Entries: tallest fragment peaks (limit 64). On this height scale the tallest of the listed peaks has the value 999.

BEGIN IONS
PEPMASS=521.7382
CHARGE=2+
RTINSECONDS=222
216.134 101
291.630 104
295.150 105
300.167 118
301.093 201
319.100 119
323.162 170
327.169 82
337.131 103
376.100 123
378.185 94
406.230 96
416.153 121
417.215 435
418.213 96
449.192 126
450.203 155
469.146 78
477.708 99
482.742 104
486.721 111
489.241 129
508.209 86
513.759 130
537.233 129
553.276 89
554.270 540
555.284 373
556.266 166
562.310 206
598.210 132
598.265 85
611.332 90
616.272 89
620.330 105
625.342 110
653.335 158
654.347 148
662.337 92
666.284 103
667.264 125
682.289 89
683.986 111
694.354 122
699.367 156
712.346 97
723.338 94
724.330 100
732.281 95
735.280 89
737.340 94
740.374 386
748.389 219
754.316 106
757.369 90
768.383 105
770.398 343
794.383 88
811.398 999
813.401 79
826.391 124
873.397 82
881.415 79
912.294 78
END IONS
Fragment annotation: {"417.215": "y(4)", "554.270": "y(5)", "653.335": "y(6)", "327.169": "y(6)^2", "740.374": "y(7)", "811.398": "y(8)", "754.316": "b(8)", "723.338": "y(7)-NH3", "794.383": "y(8)-NH3", "477.708": "y(9)-NH3^2"}
Top candidate: AC(+57.02)ASVHGANR, probability 99%
Modifications: carbamidomethylation on C2
Molecular formula: C40H67N17O14S
Theoretical neutral mass: 1041.4774 Da
Share of listed intensity explained: 31%
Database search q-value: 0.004
Observed mass: 1041.462 Da
Peptide ends: one end was not made by the enzyme
Order not shown by the fragments: A1-C2, G7-A8, N9-R10

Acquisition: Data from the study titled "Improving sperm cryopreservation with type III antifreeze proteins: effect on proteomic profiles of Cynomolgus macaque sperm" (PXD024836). The protease used was trypsin. Instrument | timsTOF Pro.